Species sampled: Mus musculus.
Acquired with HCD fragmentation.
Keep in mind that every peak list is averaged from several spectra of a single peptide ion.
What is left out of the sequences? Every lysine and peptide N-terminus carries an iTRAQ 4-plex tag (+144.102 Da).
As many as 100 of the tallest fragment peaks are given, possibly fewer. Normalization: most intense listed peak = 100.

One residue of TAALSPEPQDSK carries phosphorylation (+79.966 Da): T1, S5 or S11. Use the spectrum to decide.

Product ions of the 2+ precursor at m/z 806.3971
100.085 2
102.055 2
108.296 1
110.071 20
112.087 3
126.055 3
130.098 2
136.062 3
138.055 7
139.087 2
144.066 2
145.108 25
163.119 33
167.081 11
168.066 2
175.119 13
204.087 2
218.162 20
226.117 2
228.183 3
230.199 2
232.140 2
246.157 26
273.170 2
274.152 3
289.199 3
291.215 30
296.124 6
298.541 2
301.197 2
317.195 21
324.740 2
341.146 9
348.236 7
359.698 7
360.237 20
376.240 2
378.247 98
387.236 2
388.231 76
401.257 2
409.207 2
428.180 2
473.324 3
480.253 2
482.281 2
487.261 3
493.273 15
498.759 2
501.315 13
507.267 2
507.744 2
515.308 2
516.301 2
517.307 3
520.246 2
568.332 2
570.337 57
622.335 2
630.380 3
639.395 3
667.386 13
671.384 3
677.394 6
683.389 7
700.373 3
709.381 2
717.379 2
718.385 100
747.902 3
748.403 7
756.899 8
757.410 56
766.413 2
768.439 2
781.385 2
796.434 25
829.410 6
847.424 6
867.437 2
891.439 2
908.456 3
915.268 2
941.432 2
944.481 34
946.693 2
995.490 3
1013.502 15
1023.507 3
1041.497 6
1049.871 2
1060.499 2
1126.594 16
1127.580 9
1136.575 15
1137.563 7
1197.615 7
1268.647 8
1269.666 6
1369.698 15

The modification is assigned to S5: TAALS[Phospho]PEPQDSK. The fragment evidence, b1 at 246.157, b2 at 317.195 and b3 at 388.231, agrees with S5 but not with T1. y2 at 378.247, y5 at 718.385 and y7 at 944.481 will fit S5 but will not fit S11.

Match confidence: confident, 99%
Labelled peaks: 102.06 Imm-E, 145.11 tag ion, 218.16 a1, 226.12 internal-PQ, 246.16 b1, 289.20 a2, 291.22 y1, 317.20 b2, 341.15 internal-PQD, 360.24 a3, 378.25 y2, 388.23 b3, 428.18 internal-PQDS, 473.32 a4, 493.27 y3, 501.32 b4, 570.34 b5-H3PO4, 667.39 b6-H3PO4, 700.37 y5-H2O, 718.39 y5, 757.41 precursor-H3PO4²⁺, 796.43 b7-H3PO4, 829.41 y6-H2O, 847.42 y6, 944.48 y7, 1013.50 y8-H3PO4, 1126.59 y9-H3PO4, 1127.58 y9-H3PO4 iso1, 1136.58 b10-H3PO4, 1137.56 b10-H3PO4 iso1, 1197.62 y10-H3PO4